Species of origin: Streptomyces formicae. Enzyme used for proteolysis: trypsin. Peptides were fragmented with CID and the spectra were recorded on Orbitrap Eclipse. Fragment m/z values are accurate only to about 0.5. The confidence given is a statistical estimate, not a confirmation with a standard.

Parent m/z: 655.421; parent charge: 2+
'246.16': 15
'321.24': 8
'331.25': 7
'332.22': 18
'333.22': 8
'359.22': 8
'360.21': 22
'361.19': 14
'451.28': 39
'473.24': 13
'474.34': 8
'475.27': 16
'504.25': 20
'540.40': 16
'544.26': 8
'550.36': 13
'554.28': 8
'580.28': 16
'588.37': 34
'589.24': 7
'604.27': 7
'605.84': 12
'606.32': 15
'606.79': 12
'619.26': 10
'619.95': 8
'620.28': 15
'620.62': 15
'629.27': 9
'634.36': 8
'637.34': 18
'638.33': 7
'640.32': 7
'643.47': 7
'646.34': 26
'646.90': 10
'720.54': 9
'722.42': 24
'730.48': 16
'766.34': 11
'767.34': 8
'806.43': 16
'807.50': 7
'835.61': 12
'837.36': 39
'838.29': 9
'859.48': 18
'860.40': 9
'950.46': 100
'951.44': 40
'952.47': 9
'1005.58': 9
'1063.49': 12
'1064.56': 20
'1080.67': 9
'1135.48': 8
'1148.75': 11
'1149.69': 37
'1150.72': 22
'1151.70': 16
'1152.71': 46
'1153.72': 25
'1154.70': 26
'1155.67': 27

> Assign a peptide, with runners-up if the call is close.
[TMTpro]-GLLAAEK[TMTpro]
Confidence: very likely

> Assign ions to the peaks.
451.28	y1
580.28	y2
722.42	y4
835.61	y5
475.27	b2
588.37	b3
730.48	b5
859.48	b6
634.36	y3-NH3
646.34	p-H2O++
589.24	b3 iso1
860.40	b6 iso1

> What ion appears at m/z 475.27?
What appears at m/z 475.27 is b2, namely the first 2 residues (GL), charge 1+.

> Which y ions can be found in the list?
y1, y2, y4 and y5.

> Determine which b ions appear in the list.
b2, b3, b5 and b6.